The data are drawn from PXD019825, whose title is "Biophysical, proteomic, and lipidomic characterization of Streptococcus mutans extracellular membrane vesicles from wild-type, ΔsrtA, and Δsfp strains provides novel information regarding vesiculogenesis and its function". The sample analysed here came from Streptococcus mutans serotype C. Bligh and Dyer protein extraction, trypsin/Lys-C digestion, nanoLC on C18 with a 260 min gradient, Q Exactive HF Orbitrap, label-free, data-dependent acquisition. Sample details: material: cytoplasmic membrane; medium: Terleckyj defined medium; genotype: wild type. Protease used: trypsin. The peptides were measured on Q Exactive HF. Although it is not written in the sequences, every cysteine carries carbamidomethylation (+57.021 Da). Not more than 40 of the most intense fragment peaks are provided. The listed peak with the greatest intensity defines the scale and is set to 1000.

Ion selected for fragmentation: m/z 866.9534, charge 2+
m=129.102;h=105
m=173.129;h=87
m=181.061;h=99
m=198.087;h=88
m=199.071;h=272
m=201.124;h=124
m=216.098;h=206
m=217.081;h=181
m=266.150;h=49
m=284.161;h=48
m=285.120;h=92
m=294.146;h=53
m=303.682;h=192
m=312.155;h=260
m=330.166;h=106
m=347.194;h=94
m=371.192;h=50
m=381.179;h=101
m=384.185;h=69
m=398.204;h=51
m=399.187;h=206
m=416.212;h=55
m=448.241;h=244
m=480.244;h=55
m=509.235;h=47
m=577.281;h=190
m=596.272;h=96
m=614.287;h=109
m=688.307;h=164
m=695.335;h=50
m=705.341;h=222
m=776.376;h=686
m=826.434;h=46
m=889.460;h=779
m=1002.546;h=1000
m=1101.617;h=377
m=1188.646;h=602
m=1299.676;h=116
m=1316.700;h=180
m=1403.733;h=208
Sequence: ESLSQSVILAQETAEK [confident]
Chemical formula: C73H125N19O29 | Theoretical neutral mass: 1731.8891 Da | Error: +1.8 ppm | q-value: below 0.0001 | Protein match: DivIVA domain-containing protein (IGS65_005155, A0AAX1K0I7) | Observed mass: 1731.892 Da
Peak annotations: 1002.546 -> y9, 889.460 -> y8, 776.376 -> y7, 1188.646 -> y11, 1101.617 -> y10, 199.071 -> b2-H2O, 312.155 -> b3-H2O, 448.241 -> y4, 705.341 -> y6, 1403.733 -> y13, 399.187 -> b4-H2O, 216.098 -> internal-SQ, 577.281 -> y5, 217.081 -> b2, 1316.700 -> y12, 688.307 -> y6-NH3, 201.124 -> internal-SL, 1299.676 -> y12-NH3, 330.166 -> b3, 129.102 -> y1-H2O, 347.194 -> y3, 198.087 -> internal-SQ-H2O, 173.129 -> internal-SL-CO, 416.212 -> internal-SLSQ, 826.434 -> b8-H2O